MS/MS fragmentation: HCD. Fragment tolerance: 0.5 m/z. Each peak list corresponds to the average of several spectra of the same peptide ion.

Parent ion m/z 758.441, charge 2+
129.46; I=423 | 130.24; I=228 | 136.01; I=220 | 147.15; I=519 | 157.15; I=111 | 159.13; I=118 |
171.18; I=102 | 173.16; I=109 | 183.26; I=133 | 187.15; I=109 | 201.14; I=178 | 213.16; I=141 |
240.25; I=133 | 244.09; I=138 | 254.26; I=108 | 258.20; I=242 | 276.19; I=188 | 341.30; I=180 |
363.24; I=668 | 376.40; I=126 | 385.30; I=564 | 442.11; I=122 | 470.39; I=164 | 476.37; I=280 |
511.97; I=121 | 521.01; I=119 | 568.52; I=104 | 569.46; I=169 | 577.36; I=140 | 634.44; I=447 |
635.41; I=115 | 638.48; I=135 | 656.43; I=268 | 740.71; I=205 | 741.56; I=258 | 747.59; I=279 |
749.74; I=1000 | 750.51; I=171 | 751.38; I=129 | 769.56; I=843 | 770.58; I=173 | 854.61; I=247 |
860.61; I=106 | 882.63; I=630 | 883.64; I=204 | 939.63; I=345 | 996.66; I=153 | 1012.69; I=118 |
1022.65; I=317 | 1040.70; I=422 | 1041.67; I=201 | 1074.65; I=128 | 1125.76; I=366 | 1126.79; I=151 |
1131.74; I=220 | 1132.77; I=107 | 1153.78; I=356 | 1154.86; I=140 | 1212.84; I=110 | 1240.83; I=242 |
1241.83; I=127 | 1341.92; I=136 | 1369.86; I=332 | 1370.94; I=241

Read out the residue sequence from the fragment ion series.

With a charge of 2+, the precursor at m/z 758.441 amounts to 1514.867 Da as a neutral molecule.

y series | from C-terminus | start H2O + H+ (19.018):
y1 147.15: +128.13 = K/Q
y2 276.19: +129.04 = E
y3 363.24: +87.05 = S
y4 476.37: +113.13 = L/I
y5 577.36: +100.99 = T
y6 634.44: +57.08 = G
y7 747.59: +113.15 = L/I
y8 860.61: +113.02 = L/I
y(n) 1131.74: +271.13 = perhaps D + R (order unknown)
End of the y ladder to MH+: 384.13 = residues not identified by this step

b ladder, starting at 1.007 for a proton, read from the N-terminus:
b(n) 385.30: +384.29 = residues not identified by this step
b(n) 569.46: +184.16 = perhaps A + L/I, or P + S (order unknown)
b(n) 656.43: +86.97 = S
b(n) 769.56: +113.13 = L/I
b(n) 882.63: +113.07 = L/I
b(n) 939.63: +57.00 = G
b(n) 1040.70: +101.07 = T
b(n) 1153.78: +113.08 = L/I
b(n) 1240.83: +87.05 = S
b(n) 1369.86: +129.03 = E
Remaining mass between the last b ion and MH+ - H2O: 128.00 = K/Q

Result: (384.29 Da)(184.16 Da)SLLGTLSE(K/Q), incomplete where a mass is shown. L stands for leucine or isoleucine, which have the same mass.

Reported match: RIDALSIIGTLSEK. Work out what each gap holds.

- RID: calculated 384.212, observed 384.29
- AL: calculated 184.121, observed 184.16
The peptide's calculated mass is 1514.867 Da.

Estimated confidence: 99%
Labelled peaks: 147.15 is y1+; 258.20 is y2-H2O+; 276.19 is y2+; 363.24 is y3+; 385.30 is b3+; 470.39 is b9++; 476.37 is y4+; 521.01 is b10++; 569.46 is b5+; 577.36 is y5+; 634.44 is y6+; 635.41 is y6+ iso1; 638.48 is b6-H2O+; 656.43 is b6+; 741.56 is a7+; 747.59 is y7+; 749.74 is parent-H2O++; 769.56 is b7+; 770.58 is b7+ iso1; 854.61 is a8+; 860.61 is y8+; 882.63 is b8+; 883.64 is b8+ iso1; 939.63 is b9+; 1012.69 is a10+; 1022.65 is b10-H2O+; 1040.70 is b10+; 1041.67 is b10+ iso1; 1131.74 is y11+; 1132.77 is y11+ iso1; 1153.78 is b11+; 1154.86 is b11+ iso1; 1212.84 is a12+; 1240.83 is b12+; 1241.83 is b12+ iso1; 1369.86 is b13+; 1370.94 is b13+ iso1